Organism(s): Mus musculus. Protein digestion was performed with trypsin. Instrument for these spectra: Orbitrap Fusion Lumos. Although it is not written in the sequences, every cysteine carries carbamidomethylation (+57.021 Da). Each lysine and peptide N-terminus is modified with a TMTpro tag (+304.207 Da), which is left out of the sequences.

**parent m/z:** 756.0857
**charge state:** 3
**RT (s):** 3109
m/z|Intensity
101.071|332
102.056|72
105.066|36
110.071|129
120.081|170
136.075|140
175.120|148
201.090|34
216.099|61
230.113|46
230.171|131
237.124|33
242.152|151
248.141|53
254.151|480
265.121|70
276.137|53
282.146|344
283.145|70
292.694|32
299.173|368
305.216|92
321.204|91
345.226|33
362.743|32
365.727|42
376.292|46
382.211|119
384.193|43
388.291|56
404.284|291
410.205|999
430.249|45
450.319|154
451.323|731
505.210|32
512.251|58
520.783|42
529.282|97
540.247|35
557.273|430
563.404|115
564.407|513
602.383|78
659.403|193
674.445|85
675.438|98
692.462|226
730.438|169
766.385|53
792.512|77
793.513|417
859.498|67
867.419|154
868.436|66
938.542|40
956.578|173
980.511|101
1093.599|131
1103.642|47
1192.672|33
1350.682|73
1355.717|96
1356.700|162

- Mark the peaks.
  y1: 175.120
y3: 345.226
y6: 766.385
y7: 867.419
y8: 980.511
y9: 1093.599
y10: 1192.672
b1: 404.284
b3: 602.383
b4: 659.403
b5: 730.438
b6: 859.498
a1: 376.292
immonium Q: 101.071
immonium E: 102.056
immonium Y: 136.075
intact tag: 305.216

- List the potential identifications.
  1. VPTGAESQVLLTYEEVAR, probability 99%

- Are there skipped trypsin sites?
  No missed cleavages.